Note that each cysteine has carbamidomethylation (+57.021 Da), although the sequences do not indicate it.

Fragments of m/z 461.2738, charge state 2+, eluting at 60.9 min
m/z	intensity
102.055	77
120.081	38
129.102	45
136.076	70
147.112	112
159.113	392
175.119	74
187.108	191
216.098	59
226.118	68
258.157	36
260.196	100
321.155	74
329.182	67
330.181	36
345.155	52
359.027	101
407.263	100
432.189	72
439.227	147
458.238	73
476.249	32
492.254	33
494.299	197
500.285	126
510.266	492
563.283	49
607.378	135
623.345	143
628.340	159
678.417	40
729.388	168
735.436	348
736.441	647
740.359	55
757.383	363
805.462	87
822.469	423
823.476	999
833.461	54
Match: VSGAISFLK
Estimated confidence: almost certain, 99%
Other candidates: n/a
Mods: none
Formula: C43H72N10O12
Theoretical neutral mass: 920.5331 Da
Error: -0.1 ppm
Matched intensity: 35%
Bond coverage: 8 of 8
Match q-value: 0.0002
From protein: Male fertility factor kl5 (kl-5, Q5LJN5)
Protein positions: 590-598
Measured neutral mass: 920.533 Da
Order not shown by the fragments: none
Peak assignments:
102.055	77	unknown
120.081	38	imm. F
129.102	45	y(1)-18
136.076	70	unknown
147.112	112	y(1)
159.113	392	a(2)
175.119	74	unknown
187.108	191	b(2)
216.098	59	int SGA
226.118	68	b(3)-18
258.157	36	unknown
260.196	100	y(2)
321.155	74	unknown
329.182	67	int SGAI
330.181	36	unknown
345.155	52	unknown
359.027	101	unknown
407.263	100	y(3)
432.189	72	unknown
439.227	147	unknown
458.238	73	unknown
476.249	32	unknown
492.254	33	unknown
494.299	197	y(4)
500.285	126	unknown
510.266	492	unknown
563.283	49	unknown
607.378	135	y(5)
623.345	143	unknown
628.340	159	unknown
678.417	40	y(6)
729.388	168	unknown
735.436	348	y(7)
736.441	647	unknown
740.359	55	unknown
757.383	363	unknown
805.462	87	unknown
822.469	423	y(8)
823.476	999	unknown
833.461	54	unknown
Probable second peptide in the scan: TRLEQEIATYR (3+), giving 175.119 y(1), 258.157 b(2), 439.227 y(3), 510.266 y(4), 623.345 y(5), 628.340 b(5), 757.383 b(6)

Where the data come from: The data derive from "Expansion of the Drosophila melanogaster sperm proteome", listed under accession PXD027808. The biological material was derived from Drosophila melanogaster. Sample conditions: strain: w1118; material: sperm from seminal vesicles; time: 7 days old; medium: cornmeal medium. The peptides come from proteins digested with trypsin. The mass spectrometer was Q Exactive.